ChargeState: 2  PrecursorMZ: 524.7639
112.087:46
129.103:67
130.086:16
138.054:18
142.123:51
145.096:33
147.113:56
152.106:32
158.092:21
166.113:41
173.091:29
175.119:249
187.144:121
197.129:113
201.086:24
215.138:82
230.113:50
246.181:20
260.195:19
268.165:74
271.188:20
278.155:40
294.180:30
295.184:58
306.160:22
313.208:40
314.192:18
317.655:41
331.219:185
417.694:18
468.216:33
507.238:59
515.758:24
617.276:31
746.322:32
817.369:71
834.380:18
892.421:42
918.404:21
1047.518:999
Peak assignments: Imm-R-NH3 (112.087), y1-NH3 (158.092), y1 (175.119), a2 (187.144), b2-H2O (197.129), b2 (215.138), b3-H2O (268.165), y2-H2O (313.208), y2-NH3 (314.192), y5(2+) (317.655), y2 (331.219), y7(2+) (417.694), y8(2+) (468.216), prec-H2O(2+) (515.758), y5-NH3 (617.276), y6-NH3 (746.322), y7-NH3 (817.369), y7 (834.380), y8-NH3 (918.404)
Best hit: LTAEGMDRR, 0.99
Chemical formula: C41H73N15O15S
Precursor mass error: +0.1 ppm
Bond coverage: 5 of 8
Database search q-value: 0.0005
Protein match: Probable oxidoreductase YoaE (yoaE, C0SP82)
Residues: 123-131
Taxon: Bacillus subtilis
Observed mass: 1047.513 Da

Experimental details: The sample originates from Bacillus subtilis subsp. subtilis str. 168. Sample details: strain: 168. The proteins underwent trypsin digestion. The data come from Q Exactive.